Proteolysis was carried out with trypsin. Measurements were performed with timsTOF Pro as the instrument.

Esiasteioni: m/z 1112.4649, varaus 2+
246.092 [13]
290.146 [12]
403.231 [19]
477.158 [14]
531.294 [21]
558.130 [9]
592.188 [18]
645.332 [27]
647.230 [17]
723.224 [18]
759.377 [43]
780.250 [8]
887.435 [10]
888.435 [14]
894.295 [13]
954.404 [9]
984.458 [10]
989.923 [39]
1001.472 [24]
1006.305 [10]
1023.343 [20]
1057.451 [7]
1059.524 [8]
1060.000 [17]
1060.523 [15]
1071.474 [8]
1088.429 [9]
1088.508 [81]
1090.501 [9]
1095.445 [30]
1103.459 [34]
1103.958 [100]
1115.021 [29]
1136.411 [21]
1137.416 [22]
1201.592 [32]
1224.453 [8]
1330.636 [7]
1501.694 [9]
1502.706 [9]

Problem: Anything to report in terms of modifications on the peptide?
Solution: Yes (carbamidomethylation on C4 and oxidation on M6).

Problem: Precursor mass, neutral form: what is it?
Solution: With 1.00728 as the proton mass, (m/z − 1.00728) × 2 = 2222.915 Da.

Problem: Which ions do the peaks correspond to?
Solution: 1103.958 -> prec-NH3++ | 759.377 -> y6 | 989.923 -> y17++ | 1103.459 -> prec-H2O++ | 645.332 -> y5 | 1001.472 -> y8 | 531.294 -> y4 | 403.231 -> y3 | 592.188 -> b5 | 477.158 -> b4 | 246.092 -> b2 | 290.146 -> y2 | 887.435 -> y7 | 984.458 -> y8-NH3 | 954.404 -> y16++

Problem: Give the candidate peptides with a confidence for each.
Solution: NMAC(+57.02)DM(+15.99)GNEIANQNNQIDR, secure

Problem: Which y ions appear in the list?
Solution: y2, y3, y4, y5, y6, y7, y8, y16 and y17.

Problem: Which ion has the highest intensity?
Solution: The peak at m/z 1103.958 is assigned to prec-NH3++, which represents the whole peptide after loss of ammonia.

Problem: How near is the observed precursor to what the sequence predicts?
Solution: The error is +2.2 ppm relative to the theoretical m/z of 1112.4624.

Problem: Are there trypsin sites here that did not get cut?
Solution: Missed cleavages: none.